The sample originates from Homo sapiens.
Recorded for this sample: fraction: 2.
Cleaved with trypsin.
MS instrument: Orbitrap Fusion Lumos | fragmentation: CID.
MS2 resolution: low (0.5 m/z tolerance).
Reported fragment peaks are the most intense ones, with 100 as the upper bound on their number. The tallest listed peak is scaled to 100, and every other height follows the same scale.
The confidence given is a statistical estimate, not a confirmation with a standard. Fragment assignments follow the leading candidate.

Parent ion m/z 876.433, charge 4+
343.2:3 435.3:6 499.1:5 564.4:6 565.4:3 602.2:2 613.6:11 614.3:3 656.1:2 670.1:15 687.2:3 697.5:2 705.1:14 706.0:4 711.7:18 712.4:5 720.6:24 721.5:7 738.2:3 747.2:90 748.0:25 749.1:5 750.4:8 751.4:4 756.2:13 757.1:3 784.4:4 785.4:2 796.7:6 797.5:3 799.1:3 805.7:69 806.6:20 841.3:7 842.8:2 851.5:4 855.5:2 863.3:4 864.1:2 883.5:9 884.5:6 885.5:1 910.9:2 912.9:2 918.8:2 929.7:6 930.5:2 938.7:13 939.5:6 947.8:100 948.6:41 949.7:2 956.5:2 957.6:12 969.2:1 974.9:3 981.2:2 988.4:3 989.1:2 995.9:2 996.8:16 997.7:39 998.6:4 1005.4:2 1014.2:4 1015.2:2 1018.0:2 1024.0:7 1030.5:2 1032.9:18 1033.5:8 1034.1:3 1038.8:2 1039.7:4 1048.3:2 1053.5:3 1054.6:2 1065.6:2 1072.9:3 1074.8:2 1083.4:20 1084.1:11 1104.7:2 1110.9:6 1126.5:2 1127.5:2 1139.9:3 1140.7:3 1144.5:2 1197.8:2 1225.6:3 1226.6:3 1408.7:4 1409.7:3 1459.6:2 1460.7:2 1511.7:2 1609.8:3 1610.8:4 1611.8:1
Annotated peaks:
  435.3 y3
  564.4 y4
  750.4 y5
  851.5 y6
  938.7 y7
  1053.5 y8
  1408.7 y11
  705.1 y11++
  947.8 y16++
  1032.9 y18++
  1083.4 y19++
  1139.9 y20++
  784.4 b4
  883.5 b5
  1110.9 b7
  613.6 b8++
  670.1 b9++
  720.6 b10++
  756.2 b11++
  1609.8 b12
  805.7 b12++
  1048.3 b17++
  996.8 b6 or y17++
  751.4 y5 13C
  785.4 b4 13C
  884.5 b5 13C
  939.5 y7 13C
  1054.6 y8 13C
  1409.7 y11 13C
Proposed peptides:
1. (tmt)-EFDYVINDLTAVPISTSPEEDSTWEFLR	99%
PTMs: a TMT 6/10/11-plex tag on the N-terminus; Chemical formula: C156[13C]4H237N34[15N]O53; Matched intensity: 47%; From protein: Spermine synthase (SMS, P52788); Protein positions: 269-296; Protein's organism: Homo sapiens; Measured neutral mass: 3501.703 Da